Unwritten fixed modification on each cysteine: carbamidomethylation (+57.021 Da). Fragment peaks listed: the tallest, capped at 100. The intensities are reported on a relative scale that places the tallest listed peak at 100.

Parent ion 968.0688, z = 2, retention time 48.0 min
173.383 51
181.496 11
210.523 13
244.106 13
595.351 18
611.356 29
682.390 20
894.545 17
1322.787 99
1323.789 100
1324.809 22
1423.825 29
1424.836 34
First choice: IIDGLTPFALVLAGPPGVGK, probable, 90%
Formula: C92H151N21O24; Monoisotopic mass: 1934.1241 Da; Mass error: -0.5 ppm; Share of listed intensity explained: 81%; Bonds covered: 5 of 19; Taxon: Ferrimicrobium acidiphilum; Neutral mass: 1934.123 Da; Residues whose order the peaks leave open: I1-L5, P7-L10, V11-L12, G14-K20
Annotated peaks: {"b6-H2O": 595.351, "y7": 611.356, "y8": 682.390, "y10": 894.545, "y14": 1322.787, "y14 isotope": 1323.789, "b13": 1324.809, "y15": 1423.825, "y15 isotope": 1424.836}

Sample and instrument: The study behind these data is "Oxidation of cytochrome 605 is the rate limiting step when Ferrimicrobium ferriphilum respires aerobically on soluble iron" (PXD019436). The sample is from Ferrimicrobium acidiphilum DSM 19497. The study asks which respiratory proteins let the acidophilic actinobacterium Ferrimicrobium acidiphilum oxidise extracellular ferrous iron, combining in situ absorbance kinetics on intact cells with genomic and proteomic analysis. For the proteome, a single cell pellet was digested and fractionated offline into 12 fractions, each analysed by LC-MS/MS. Conditions of this sample: strain: DSM 19497; material: cells. Protease for the digest: trypsin. Instrument: Orbitrap Fusion (fragmentation by HCD).